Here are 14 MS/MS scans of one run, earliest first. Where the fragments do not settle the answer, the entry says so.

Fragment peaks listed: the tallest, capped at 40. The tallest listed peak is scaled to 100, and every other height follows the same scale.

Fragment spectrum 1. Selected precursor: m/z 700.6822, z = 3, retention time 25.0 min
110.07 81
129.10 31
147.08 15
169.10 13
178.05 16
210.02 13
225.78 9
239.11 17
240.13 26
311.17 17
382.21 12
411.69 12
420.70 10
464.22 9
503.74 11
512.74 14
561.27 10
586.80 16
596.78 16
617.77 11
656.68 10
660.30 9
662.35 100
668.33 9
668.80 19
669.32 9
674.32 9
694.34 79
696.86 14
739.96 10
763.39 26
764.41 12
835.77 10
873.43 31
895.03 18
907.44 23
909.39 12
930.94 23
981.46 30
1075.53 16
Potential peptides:
1. HTDSRKDSPPAGSPAGRSIY isolated at M+1 | 90%
Explained intensity: 57%
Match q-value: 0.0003
Protein's organism: Homo sapiens
Observed mass: 2099.025 Da (M+1 peak)
Order taken from the database: S4-D7, G12-S13, P14-Y20
Ions assigned:
110.07 81 imm(H)
129.10 31 none
147.08 15 none
169.10 13 none
178.05 16 none
210.02 13 none
225.78 9 none
239.11 17 b2
240.13 26 none
311.17 17 none
382.21 12 y7 2+
411.69 12 b7-H2O 2+
420.70 10 b7 2+
464.22 9 b8 2+
503.74 11 b9-H2O 2+
512.74 14 b9 2+
561.27 10 b10 2+
586.80 16 y12 2+
596.78 16 b11 2+
617.77 11 none
656.68 10 none
660.30 9 b13-NH3 2+
662.35 100 none
668.33 9 none
668.80 19 b13 2+
669.32 9 none
674.32 9 none
694.34 79 p-H2O 3+
696.86 14 none
739.96 10 none
763.39 26 y7
764.41 12 none
835.77 10 none
873.43 31 y17 2+
895.03 18 none
907.44 23 y9
909.39 12 b8-H2O
930.94 23 y18 2+
981.46 30 y19 2+
1075.53 16 y11

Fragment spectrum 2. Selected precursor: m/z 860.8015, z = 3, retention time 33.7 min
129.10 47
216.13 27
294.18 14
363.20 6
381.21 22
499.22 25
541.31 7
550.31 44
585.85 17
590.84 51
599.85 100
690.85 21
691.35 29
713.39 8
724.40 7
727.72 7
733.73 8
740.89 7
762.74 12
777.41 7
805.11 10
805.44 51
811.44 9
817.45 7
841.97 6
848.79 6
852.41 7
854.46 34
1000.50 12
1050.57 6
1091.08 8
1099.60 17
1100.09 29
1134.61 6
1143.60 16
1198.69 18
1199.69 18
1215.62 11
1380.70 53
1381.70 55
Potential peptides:
1. ERAKISQGTKVPEEKTTNTVSKF isolated at M+2 | 60%
Observed mass: 2579.383 Da (M+2 peak)
Ions assigned:
129.10 47 none
216.13 27 internal-SK
294.18 14 y2
363.20 6 y3-H2O
381.21 22 y3
499.22 25 none
541.31 7 b10-H2O 2+
550.31 44 b10 2+
585.85 17 none
590.84 51 b11-H2O 2+
599.85 100 b11 2+
690.85 21 y12 2+
691.35 29 y12 2+ 13C
713.39 8 none
724.40 7 none
727.72 7 none
733.73 8 none
740.89 7 none
762.74 12 none
777.41 7 b14 2+
805.11 10 none
805.44 51 none
811.44 9 none
817.45 7 none
841.97 6 none
848.79 6 none
852.41 7 none
854.46 34 p-NH3 3+
1000.50 12 none
1050.57 6 none
1091.08 8 b20-NH3 2+
1099.60 17 none
1100.09 29 none
1134.61 6 none
1143.60 16 none
1198.69 18 b11
1199.69 18 b11 13C
1215.62 11 none
1380.70 53 y12
1381.70 55 y12 13C

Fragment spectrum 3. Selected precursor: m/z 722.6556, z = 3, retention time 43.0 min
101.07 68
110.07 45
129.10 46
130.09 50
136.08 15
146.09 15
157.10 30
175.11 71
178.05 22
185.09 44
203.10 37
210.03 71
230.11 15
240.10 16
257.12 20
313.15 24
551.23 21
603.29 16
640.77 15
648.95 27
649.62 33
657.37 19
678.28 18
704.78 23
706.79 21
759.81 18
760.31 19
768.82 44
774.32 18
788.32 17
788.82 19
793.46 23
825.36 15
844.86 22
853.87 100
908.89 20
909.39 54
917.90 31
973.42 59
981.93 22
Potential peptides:
1. TTQQGIQEC(cam)REAC(cam)GGHGYL isolated at M+1 | 90%
Explained intensity: 62%
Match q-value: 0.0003
Protein's organism: Homo sapiens
Observed mass: 2164.945 Da (M+1 peak)
Order taken from the database: E8-C13, G14-L19
Ions assigned:
101.07 68 imm(Q)
110.07 45 imm(H)
129.10 46 none
130.09 50 none
136.08 15 imm(Y)
146.09 15 none
157.10 30 none
175.11 71 a2
178.05 22 none
185.09 44 b2-H2O
203.10 37 b2
210.03 71 none
230.11 15 internal-TQ
240.10 16 none
257.12 20 internal-QQ
313.15 24 b3-H2O
551.23 21 none
603.29 16 y6
640.77 15 none
648.95 27 none
649.62 33 none
657.37 19 none
678.28 18 none
704.78 23 y12 2+
706.79 21 none
759.81 18 y13-H2O 2+
760.31 19 y13-NH3 2+
768.82 44 y13 2+
774.32 18 none
788.32 17 none
788.82 19 none
793.46 23 none
825.36 15 y14 2+
844.86 22 y15-H2O 2+
853.87 100 y15 2+
908.89 20 y16-H2O 2+
909.39 54 y16-NH3 2+
917.90 31 y16 2+
973.42 59 y17-NH3 2+
981.93 22 y17 2+

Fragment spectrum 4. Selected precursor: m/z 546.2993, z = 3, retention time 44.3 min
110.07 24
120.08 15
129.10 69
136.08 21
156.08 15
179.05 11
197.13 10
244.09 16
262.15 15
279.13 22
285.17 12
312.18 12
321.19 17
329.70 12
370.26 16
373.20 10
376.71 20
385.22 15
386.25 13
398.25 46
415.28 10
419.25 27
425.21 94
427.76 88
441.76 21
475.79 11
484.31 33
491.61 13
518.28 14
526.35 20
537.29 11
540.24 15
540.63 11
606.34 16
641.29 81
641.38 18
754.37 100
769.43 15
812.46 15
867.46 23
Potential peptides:
1. RQIKDQILTDSRY isolated at M+1 | 99%
Explained intensity: 56%
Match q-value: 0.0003
Protein's organism: Homo sapiens
Observed mass: 1635.876 Da (M+1 peak)
Order taken from the database: R1-Q2, S11-Y13
Ions assigned:
110.07 24 none
120.08 15 none
129.10 69 none
136.08 21 imm(Y)
156.08 15 none
179.05 11 none
197.13 10 none
244.09 16 internal-DQ
262.15 15 none
279.13 22 none
285.17 12 b2
312.18 12 b5-H2O 2+
321.19 17 b5 2+
329.70 12 none
370.26 16 a3
373.20 10 none
376.71 20 b6-NH3 2+
385.22 15 b6 2+
386.25 13 none
398.25 46 b3
415.28 10 none
419.25 27 none
425.21 94 y3
427.76 88 none
441.76 21 b7 2+
475.79 11 none
484.31 33 none
491.61 13 none
518.28 14 none
526.35 20 b4
537.29 11 none
540.24 15 y4
540.63 11 none
606.34 16 b10 2+
641.29 81 y5
641.38 18 b5
754.37 100 y6
769.43 15 b6
812.46 15 none
867.46 23 y7

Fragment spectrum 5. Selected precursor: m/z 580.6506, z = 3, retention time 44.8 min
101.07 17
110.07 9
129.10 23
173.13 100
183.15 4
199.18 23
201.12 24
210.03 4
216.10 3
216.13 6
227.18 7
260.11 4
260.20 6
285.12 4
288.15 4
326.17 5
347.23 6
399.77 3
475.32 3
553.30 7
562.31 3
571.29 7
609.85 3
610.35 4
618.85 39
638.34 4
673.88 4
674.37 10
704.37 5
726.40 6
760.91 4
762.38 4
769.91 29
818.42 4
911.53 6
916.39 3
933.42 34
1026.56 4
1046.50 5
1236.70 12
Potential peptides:
1. SLSSQPIDHEGIKSKL isolated at M+1 | 99%
Explained intensity: 67%
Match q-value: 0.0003
Protein's organism: Homo sapiens
Observed mass: 1738.930 Da (M+1 peak)
Order taken from the database: S1-L2, S4-Q5, P6-I7, H9-I12, K15-L16
Ions assigned:
101.07 17 imm(Q)
110.07 9 imm(H)
129.10 23 none
173.13 100 a2
183.15 4 none
199.18 23 none
201.12 24 b2
210.03 4 none
216.10 3 internal-SQ
216.13 6 internal-KS
227.18 7 none
260.11 4 none
260.20 6 y2
285.12 4 none
288.15 4 b3
326.17 5 internal-PID
347.23 6 y3
399.77 3 none
475.32 3 y4
553.30 7 none
562.31 3 none
571.29 7 none
609.85 3 y11-H2O 2+
610.35 4 y11-H2O 2+ 13C
618.85 39 y11 2+
638.34 4 none
673.88 4 y12-H2O 2+
674.37 10 y12-NH3 2+
704.37 5 none
726.40 6 y13 2+
760.91 4 y14-H2O 2+
762.38 4 none
769.91 29 y14 2+
818.42 4 none
911.53 6 y8
916.39 3 none
933.42 34 none
1026.56 4 y9
1046.50 5 none
1236.70 12 y11

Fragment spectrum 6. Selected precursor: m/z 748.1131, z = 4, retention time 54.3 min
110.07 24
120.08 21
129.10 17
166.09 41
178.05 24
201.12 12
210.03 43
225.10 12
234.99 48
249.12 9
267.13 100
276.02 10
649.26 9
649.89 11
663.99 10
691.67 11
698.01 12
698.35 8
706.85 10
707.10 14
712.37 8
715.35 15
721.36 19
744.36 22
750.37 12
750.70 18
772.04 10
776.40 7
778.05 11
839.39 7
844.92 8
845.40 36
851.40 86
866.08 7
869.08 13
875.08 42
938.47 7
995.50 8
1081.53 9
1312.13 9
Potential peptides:
1. HSQISKSRQELEQHSVDTASTSDAVTF isolated at M+1 | 90%
Explained intensity: 57%
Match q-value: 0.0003
Protein's organism: Homo sapiens
Observed mass: 2988.423 Da (M+1 peak)
Order taken from the database: H1-S2, Q3-E12, S15-D17, T18-A19, T21-D23
Ions assigned:
110.07 24 imm(H)
120.08 21 imm(F)
129.10 17 none
166.09 41 y1
178.05 24 none
201.12 12 internal-IS
210.03 43 none
225.10 12 b2
234.99 48 none
249.12 9 y2-H2O
267.13 100 y2
276.02 10 none
649.26 9 none
649.89 11 none
663.99 10 b17 3+
691.67 11 none
698.01 12 none
698.35 8 none
706.85 10 none
707.10 14 none
712.37 8 b12 2+
715.35 15 none
721.36 19 b19 3+
744.36 22 none
750.37 12 b20 3+
750.70 18 b20 3+ 13C
772.04 10 none
776.40 7 b13 2+
778.05 11 none
839.39 7 none
844.92 8 b14 2+
845.40 36 none
851.40 86 b23 3+
866.08 7 none
869.08 13 none
875.08 42 b24 3+
938.47 7 none
995.50 8 b17 2+
1081.53 9 b19 2+
1312.13 9 b24 2+

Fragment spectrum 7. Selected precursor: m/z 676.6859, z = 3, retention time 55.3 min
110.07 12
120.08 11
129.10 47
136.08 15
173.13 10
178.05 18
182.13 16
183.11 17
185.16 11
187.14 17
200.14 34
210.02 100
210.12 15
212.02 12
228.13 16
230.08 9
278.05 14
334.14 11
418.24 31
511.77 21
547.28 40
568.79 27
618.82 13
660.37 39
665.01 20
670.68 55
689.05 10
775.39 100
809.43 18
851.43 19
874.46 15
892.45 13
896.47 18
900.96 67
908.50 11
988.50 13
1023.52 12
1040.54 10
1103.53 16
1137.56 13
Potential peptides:
1. QVVGRAGTGVDNVDLEAATR | 90%
Explained intensity: 63%
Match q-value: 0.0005
Protein's organism: Homo sapiens
Observed mass: 2027.036 Da
Order taken from the database: Q1-V2, G4-V10, A17-R20
Ions assigned:
110.07 12 none
120.08 11 none
129.10 47 none
136.08 15 none
173.13 10 none
178.05 18 none
182.13 16 none
183.11 17 none
185.16 11 none
187.14 17 none
200.14 34 a2
210.02 100 none
210.12 15 b2-H2O
212.02 12 none
228.13 16 b2
230.08 9 internal-DN
278.05 14 none
334.14 11 none
418.24 31 y4
511.77 21 b11-H2O 2+
547.28 40 y5
568.79 27 b12-H2O 2+
618.82 13 b13-NH3 2+
660.37 39 y6
665.01 20 none
670.68 55 p-H2O 3+
689.05 10 none
775.39 100 y7
809.43 18 b9-NH3
851.43 19 y17 2+
874.46 15 y8
892.45 13 y18-NH3 2+
896.47 18 none
900.96 67 y18 2+
908.50 11 b10-NH3
988.50 13 y9
1023.52 12 b11-NH3
1040.54 10 b11
1103.53 16 y10
1137.56 13 b12-NH3

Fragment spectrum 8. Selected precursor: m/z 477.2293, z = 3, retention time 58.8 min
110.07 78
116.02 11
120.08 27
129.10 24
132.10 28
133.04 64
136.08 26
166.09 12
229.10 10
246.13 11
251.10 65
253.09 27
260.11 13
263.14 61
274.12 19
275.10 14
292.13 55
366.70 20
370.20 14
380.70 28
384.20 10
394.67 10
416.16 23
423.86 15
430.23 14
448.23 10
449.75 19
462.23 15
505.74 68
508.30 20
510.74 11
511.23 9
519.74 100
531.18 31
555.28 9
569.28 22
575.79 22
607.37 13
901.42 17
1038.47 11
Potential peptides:
1. DYHDTRIHVC(cam)L isolated at M+1 | 99%
Explained intensity: 64%
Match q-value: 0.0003
Protein's organism: Homo sapiens
Observed mass: 1428.666 Da (M+1 peak)
Order taken from the database: D1-Y2, T5-R6
Ions assigned:
110.07 78 imm(H)
116.02 11 none
120.08 27 none
129.10 24 none
132.10 28 y1
133.04 64 imm(C(cam))
136.08 26 imm(Y)
166.09 12 none
229.10 10 none
246.13 11 none
251.10 65 a2
253.09 27 internal-HD
260.11 13 internal-VC(cam)
263.14 61 none
274.12 19 y2-H2O
275.10 14 none
292.13 55 y2
366.70 20 none
370.20 14 none
380.70 28 none
384.20 10 y9 3+
394.67 10 b6 2+
416.16 23 b3
423.86 15 none
430.23 14 none
448.23 10 none
449.75 19 y7 2+
462.23 15 none
505.74 68 none
508.30 20 internal-TRIH
510.74 11 b8-H2O 2+
511.23 9 b8-NH3 2+
519.74 100 b8 2+
531.18 31 b4
555.28 9 none
569.28 22 b9 2+
575.79 22 y9 2+
607.37 13 none
901.42 17 b7
1038.47 11 b8

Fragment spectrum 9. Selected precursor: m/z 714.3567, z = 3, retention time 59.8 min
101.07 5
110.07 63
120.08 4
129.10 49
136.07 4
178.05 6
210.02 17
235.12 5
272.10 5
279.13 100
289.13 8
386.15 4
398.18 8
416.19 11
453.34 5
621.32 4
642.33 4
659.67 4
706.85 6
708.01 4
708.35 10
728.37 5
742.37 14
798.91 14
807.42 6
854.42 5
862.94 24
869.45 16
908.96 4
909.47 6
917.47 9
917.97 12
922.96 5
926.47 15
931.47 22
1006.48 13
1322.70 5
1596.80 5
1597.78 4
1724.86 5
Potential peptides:
1. KC(cam)NPVQRISAEEALQHPY isolated at M+1 | 99%
Explained intensity: 78%
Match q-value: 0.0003
Protein's organism: Homo sapiens
Observed mass: 2140.048 Da (M+1 peak)
Order taken from the database: P4-E11, P17-Y18
Ions assigned:
101.07 5 imm(Q)
110.07 63 imm(H)
120.08 4 none
129.10 49 none
136.07 4 imm(Y)
178.05 6 none
210.02 17 none
235.12 5 internal-HP
272.10 5 b2-NH3
279.13 100 y2
289.13 8 b2
386.15 4 b3-NH3
398.18 8 y3-H2O
416.19 11 y3
453.34 5 none
621.32 4 none
642.33 4 b11 2+
659.67 4 none
706.85 6 b12 2+
708.01 4 p-H2O 3+
708.35 10 p-NH3 3+
728.37 5 y6
742.37 14 b13 2+
798.91 14 b14 2+
807.42 6 none
854.42 5 b15-NH3 2+
862.94 24 b15 2+
869.45 16 y15 2+
908.96 4 none
909.47 6 none
917.47 9 y16-H2O 2+
917.97 12 y16-H2O 2+ 13C
922.96 5 b16-NH3 2+
926.47 15 y16 2+
931.47 22 b16 2+
1006.48 13 y17 2+
1322.70 5 none
1596.80 5 b14
1597.78 4 none
1724.86 5 b15

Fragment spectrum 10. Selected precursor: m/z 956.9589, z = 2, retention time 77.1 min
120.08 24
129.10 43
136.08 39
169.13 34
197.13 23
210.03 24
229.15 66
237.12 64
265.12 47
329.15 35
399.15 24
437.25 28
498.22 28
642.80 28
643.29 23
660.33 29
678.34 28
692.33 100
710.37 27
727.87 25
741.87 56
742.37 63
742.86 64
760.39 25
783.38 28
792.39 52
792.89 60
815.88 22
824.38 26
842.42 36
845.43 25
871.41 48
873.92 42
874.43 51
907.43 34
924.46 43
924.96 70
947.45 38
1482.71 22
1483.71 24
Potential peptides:
1. VPGDEPREKM(ox)DLVTYF isolated at M+1 | 90%
Explained intensity: 55%
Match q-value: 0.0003
Protein's organism: Homo sapiens
Observed mass: 1911.903 Da (M+1 peak)
Order taken from the database: V1-P2, G3-E5, P6-L12
Ions assigned:
120.08 24 imm(F)
129.10 43 none
136.08 39 imm(Y)
169.13 34 a2
197.13 23 b2
210.03 24 none
229.15 66 none
237.12 64 none
265.12 47 none
329.15 35 y2
399.15 24 internal-PGDE
437.25 28 none
498.22 28 b5
642.80 28 none
643.29 23 none
660.33 29 none
678.34 28 none
692.33 100 b12 2+
710.37 27 none
727.87 25 none
741.87 56 b13 2+
742.37 63 b13 2+ 13C
742.86 64 none
760.39 25 none
783.38 28 b14-H2O 2+
792.39 52 b14 2+
792.89 60 b14 2+ 13C
815.88 22 none
824.38 26 none
842.42 36 none
845.43 25 none
871.41 48 none
873.92 42 b15 2+
874.43 51 b15 2+ 13C
907.43 34 none
924.46 43 p-CH4SO 2+
924.96 70 p-CH4SO 2+ 13C
947.45 38 p-H2O 2+
1482.71 22 b13
1483.71 24 b13 13C

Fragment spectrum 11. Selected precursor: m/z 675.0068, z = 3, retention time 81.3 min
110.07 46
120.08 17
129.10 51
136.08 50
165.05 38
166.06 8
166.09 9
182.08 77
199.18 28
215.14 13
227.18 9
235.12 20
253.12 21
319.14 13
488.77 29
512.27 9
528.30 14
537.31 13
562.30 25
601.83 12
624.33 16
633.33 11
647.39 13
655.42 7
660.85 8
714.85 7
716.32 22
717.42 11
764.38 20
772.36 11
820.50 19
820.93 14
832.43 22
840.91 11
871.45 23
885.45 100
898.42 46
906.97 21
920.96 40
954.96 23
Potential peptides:
1. ILDC(cam)VERNERLELEAY isolated at M+1 | 90%
Explained intensity: 46%
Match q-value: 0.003
Protein's organism: Homo sapiens
Observed mass: 2021.999 Da (M+1 peak)
Order taken from the database: C4-E12
Ions assigned:
110.07 46 none
120.08 17 none
129.10 51 none
136.08 50 imm(Y)
165.05 38 none
166.06 8 none
166.09 9 none
182.08 77 y1
199.18 28 a2
215.14 13 none
227.18 9 b2
235.12 20 none
253.12 21 y2
319.14 13 none
488.77 29 none
512.27 9 none
528.30 14 none
537.31 13 none
562.30 25 none
601.83 12 none
624.33 16 none
633.33 11 none
647.39 13 none
655.42 7 none
660.85 8 none
714.85 7 none
716.32 22 none
717.42 11 none
764.38 20 b12 2+
772.36 11 none
820.50 19 none
820.93 14 b13 2+
832.43 22 none
840.91 11 y13 2+
871.45 23 none
885.45 100 b14 2+
898.42 46 y14 2+
906.97 21 none
920.96 40 b15 2+
954.96 23 y15 2+

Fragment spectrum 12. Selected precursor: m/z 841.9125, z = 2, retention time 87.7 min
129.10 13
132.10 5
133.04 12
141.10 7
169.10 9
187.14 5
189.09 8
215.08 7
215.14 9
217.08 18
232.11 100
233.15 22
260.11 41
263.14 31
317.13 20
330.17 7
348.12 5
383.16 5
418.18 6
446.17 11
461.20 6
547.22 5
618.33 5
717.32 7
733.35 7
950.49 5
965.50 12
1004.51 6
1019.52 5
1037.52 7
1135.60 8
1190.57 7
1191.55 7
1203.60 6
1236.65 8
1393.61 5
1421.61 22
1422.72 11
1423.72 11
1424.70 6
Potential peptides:
1. C(cam)VGETGLGKSTLMDTL isolated at M+1 | 50%
2. C(cam)VGETGIGKSTLMDTL isolated at M+1 | 50%
Observed mass: 1681.810 Da (M+1 peak)
Ions assigned under the best match:
129.10 13 none
132.10 5 y1
133.04 12 a1
141.10 7 none
169.10 9 none
187.14 5 none
189.09 8 internal-ST
215.08 7 none
215.14 9 y2-H2O
217.08 18 internal-DT
232.11 100 a2
233.15 22 y2
260.11 41 b2
263.14 31 none
317.13 20 b3
330.17 7 y3-H2O
348.12 5 internal-MDT
383.16 5 none
418.18 6 a4
446.17 11 b4
461.20 6 y4-H2O
547.22 5 b5
618.33 5 none
717.32 7 b7
733.35 7 none
950.49 5 none
965.50 12 y9
1004.51 6 none
1019.52 5 none
1037.52 7 none
1135.60 8 y11
1190.57 7 none
1191.55 7 none
1203.60 6 b12
1236.65 8 y12
1393.61 5 none
1421.61 22 none
1422.72 11 y14
1423.72 11 y14 13C
1424.70 6 none

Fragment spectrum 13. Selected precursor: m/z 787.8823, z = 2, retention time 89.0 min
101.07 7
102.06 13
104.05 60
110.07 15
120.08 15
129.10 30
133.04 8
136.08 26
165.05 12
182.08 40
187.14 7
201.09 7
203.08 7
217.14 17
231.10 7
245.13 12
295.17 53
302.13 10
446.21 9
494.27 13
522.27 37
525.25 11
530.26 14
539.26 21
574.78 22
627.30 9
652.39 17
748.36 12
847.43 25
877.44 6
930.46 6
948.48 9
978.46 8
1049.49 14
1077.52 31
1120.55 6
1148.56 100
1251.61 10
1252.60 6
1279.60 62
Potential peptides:
1. VGDLHPEVTEAMLY isolated at M+1 | 99%
Explained intensity: 84%
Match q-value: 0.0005
Protein's organism: Homo sapiens
Observed mass: 1573.750 Da (M+1 peak)
Order taken from the database: V1-H5, P6-E7
Ions assigned:
101.07 7 none
102.06 13 imm(E)
104.05 60 imm(M)
110.07 15 imm(H)
120.08 15 none
129.10 30 a2
133.04 8 none
136.08 26 imm(Y)
165.05 12 none
182.08 40 y1
187.14 7 none
201.09 7 internal-EA
203.08 7 internal-AM
217.14 17 internal-ML-CO
231.10 7 internal-TE
245.13 12 internal-ML
295.17 53 y2
302.13 10 internal-TEA
446.21 9 none
494.27 13 a5
522.27 37 b5
525.25 11 none
530.26 14 b10-H2O 2+
539.26 21 b10 2+
574.78 22 b11 2+
627.30 9 internal-PEVTEA
652.39 17 none
748.36 12 b7
847.43 25 b8
877.44 6 none
930.46 6 b9-H2O
948.48 9 b9
978.46 8 none
1049.49 14 none
1077.52 31 b10
1120.55 6 none
1148.56 100 b11
1251.61 10 a12
1252.60 6 none
1279.60 62 b12

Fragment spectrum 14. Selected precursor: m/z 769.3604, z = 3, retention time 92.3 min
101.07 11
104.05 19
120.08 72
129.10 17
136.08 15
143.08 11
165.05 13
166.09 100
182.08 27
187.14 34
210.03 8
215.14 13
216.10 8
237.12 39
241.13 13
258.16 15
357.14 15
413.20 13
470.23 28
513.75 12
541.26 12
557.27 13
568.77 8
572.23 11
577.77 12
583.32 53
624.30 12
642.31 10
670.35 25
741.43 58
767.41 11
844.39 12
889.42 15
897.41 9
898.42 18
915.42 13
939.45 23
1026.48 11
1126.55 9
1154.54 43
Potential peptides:
1. TRPDLPSGDSQPSLDQTMAAAF isolated at M+1 | 75%
2. TRPDLPSGDSQPSLDQ(deam)TMAAAF | 15%
Protein's organism: Homo sapiens
Observed mass: 2305.059 Da (M+1 peak)
Ions assigned under the best match:
101.07 11 imm(Q)
104.05 19 imm(M)
120.08 72 imm(F)
129.10 17 none
136.08 15 none
143.08 11 internal-AA
165.05 13 none
166.09 100 y1
182.08 27 none
187.14 34 none
210.03 8 none
215.14 13 none
216.10 8 internal-SQ
237.12 39 y2
241.13 13 b2-NH3
258.16 15 b2
357.14 15 internal-PSGD
413.20 13 internal-DLPS
470.23 28 b4
513.75 12 b10 2+
541.26 12 internal-PSLDQ
557.27 13 none
568.77 8 b11-H2O 2+
572.23 11 internal-PSGDSQ
577.77 12 b11 2+
583.32 53 b5
624.30 12 none
642.31 10 internal-PSLDQT
670.35 25 none
741.43 58 none
767.41 11 b7
844.39 12 none
889.42 15 b17-H2O 2+
897.41 9 none
898.42 18 b17 2+
915.42 13 none
939.45 23 b9
1026.48 11 b10
1126.55 9 a11
1154.54 43 b11

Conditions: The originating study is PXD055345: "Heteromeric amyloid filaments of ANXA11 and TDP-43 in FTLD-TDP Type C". Taxon: Homo sapiens. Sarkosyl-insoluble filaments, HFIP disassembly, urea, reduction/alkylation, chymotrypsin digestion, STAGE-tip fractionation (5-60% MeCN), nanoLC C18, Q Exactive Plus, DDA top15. The sample: material: prefrontal cortex, sarkosyl-insoluble filament extract; clinical group: FTLD-TDP type C; extract: sarkosyl-insoluble, chymotrypsin digest; fraction: 3. The sample was digested using chymotrypsin. The instrument in this experiment was Q Exactive Plus; ions were fragmented by HCD.